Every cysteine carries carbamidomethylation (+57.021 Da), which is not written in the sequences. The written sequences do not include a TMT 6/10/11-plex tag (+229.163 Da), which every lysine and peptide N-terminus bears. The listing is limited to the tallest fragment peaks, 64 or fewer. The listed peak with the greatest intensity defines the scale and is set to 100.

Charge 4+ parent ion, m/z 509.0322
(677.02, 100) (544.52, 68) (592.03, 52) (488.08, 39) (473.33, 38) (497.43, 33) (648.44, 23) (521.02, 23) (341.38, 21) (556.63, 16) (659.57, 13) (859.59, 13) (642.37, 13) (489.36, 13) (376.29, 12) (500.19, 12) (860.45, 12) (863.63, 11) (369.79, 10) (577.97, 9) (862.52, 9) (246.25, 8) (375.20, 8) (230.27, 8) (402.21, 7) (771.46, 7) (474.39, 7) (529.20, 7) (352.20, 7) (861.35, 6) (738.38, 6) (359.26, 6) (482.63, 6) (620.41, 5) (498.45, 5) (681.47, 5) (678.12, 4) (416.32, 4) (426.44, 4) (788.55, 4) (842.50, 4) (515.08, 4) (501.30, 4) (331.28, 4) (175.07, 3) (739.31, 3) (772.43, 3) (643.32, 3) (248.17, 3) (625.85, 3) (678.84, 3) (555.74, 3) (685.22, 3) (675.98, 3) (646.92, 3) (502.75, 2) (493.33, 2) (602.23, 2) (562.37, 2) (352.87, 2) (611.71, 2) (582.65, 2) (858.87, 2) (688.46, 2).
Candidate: ERPEAVEAALGHAAVQR (99%)
Share of listed intensity explained: 58%
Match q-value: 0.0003
Species: Paratrimastix pyriformis
Precursor neutral mass: 2032.100 Da
Annotation:
- y1, 175.07
- y3, 402.21
- y4, 473.33
- y5, 544.52
- y6, 681.47
- y6++, 341.38
- y7, 738.38
- y7++, 369.79
- y8++, 426.44
- y11+++, 375.20
- y13++, 646.92
- b1, 359.26
- b8++, 556.63
- b9++, 592.03
- b10++, 648.44
- b11++, 677.02
- b15+++, 577.97
- a1, 331.28
- b7++ or b13+++, 521.02
- y4 isotope, 474.39
- y7 isotope, 739.31

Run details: Organism: Paratrimastix pyriformis. Experimental condition: material: cells; tmt channels: differential centrifugation subcellular fractions (LOPIT). Proteins were proteolysed with trypsin. Spectra were acquired by CID fragmentation; the instrument was Orbitrap Fusion. Fragment m/z values are accurate only to about 0.5.